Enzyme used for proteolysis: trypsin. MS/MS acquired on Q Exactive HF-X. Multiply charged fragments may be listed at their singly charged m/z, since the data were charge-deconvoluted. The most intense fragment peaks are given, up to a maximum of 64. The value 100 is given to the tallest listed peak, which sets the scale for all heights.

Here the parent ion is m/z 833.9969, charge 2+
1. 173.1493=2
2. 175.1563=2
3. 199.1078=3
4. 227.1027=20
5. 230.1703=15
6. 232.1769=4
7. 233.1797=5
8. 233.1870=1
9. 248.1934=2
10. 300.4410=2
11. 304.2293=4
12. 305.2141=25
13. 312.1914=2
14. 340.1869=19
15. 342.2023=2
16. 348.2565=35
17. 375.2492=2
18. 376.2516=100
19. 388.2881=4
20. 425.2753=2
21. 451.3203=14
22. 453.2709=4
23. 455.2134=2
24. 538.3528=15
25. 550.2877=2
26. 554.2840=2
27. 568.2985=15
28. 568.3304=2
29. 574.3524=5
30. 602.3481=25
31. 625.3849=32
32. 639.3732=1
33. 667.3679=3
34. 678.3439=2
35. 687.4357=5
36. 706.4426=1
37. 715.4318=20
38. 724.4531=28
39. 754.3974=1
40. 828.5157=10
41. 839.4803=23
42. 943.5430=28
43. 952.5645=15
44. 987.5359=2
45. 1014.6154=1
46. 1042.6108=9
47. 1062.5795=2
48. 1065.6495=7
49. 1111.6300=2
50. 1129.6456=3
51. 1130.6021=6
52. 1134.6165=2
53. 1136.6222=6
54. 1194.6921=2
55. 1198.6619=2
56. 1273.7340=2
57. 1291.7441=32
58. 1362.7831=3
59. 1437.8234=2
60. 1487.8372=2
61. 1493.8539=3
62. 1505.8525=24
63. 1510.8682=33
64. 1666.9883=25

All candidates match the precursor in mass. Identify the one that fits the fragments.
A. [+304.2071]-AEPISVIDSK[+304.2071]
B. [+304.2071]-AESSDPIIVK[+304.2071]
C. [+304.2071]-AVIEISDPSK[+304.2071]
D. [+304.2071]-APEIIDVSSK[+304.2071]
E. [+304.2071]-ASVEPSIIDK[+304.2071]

D, [+304.2071]-APEIIDVSSK[+304.2071]. Ion matches (b and y): 10 for A, 3 for B, 5 for C, 16 for D and 3 for E.

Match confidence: firm
Matched peaks:
- 376.25: b1
- 348.26: a1
- 1291.74: y9
- 625.38: y3
- 943.54: b6
- 724.45: y4
- 602.35: b3
- 305.21: cleaved tag
- 1666.99: p
- 839.48: y5
- 715.43: b4
- 227.10: internal PE
- 340.19: internal PEI
- 538.35: y2
- 952.56: y6
- 568.30: internal PEIID
- 451.32: y1
- 828.52: b5
- 1042.61: b7
- 1065.65: y7
- 687.44: a4
- 574.35: a3
- 453.27: internal PEII
- 1129.65: b8
- 667.37: internal PEIIDV
- 199.11: internal PE-CO
- 1111.63: b8-H2O
- 1273.73: y9-H2O
- 1194.69: y8
- 342.20: internal IID
- 1198.66: b9-H2O
- 1014.62: a7
- 706.44: y4-H2O